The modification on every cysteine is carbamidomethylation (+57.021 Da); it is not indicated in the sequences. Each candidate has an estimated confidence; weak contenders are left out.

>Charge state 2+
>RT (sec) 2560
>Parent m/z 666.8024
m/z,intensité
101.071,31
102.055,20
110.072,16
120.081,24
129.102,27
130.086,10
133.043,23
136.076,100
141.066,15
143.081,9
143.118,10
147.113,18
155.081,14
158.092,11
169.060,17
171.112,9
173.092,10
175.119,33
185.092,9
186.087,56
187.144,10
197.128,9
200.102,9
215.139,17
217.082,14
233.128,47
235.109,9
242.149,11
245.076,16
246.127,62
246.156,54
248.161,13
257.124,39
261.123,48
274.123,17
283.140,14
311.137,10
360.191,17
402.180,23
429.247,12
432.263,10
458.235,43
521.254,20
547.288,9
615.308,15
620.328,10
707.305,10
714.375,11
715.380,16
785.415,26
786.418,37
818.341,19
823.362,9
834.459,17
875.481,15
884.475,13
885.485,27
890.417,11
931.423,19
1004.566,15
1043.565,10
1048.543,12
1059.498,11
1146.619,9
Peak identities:
m/z 175.119: y1
m/z 246.156: y2
m/z 458.235: y4
m/z 818.341: y7
m/z 931.423: y8
m/z 1059.498: y9
m/z 274.123: b2
m/z 402.180: b3
m/z 158.092: y1-NH3
m/z 133.043: a1
m/z 246.127: a2
m/z 101.071: imm(Q)
Plausible peptides: {"CLQLMNDPDAR": "probable, 90%"}
PTMs: only the fixed ones
Chemical formula: C53H89N17O19S2
Error: -4.5 ppm
Share of listed intensity explained: 26%
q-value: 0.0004
Protein: Uncharacterized protein (PANT1444_LOCUS13076, A0A7S0EXK0)
Residues: 147-157
Measured neutral mass: 1331.590 Da

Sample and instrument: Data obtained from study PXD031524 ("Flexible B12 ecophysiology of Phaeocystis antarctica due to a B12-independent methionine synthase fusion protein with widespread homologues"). Species of origin: Phaeocystis antarctica. Digested with trypsin. Measured on Q Exactive.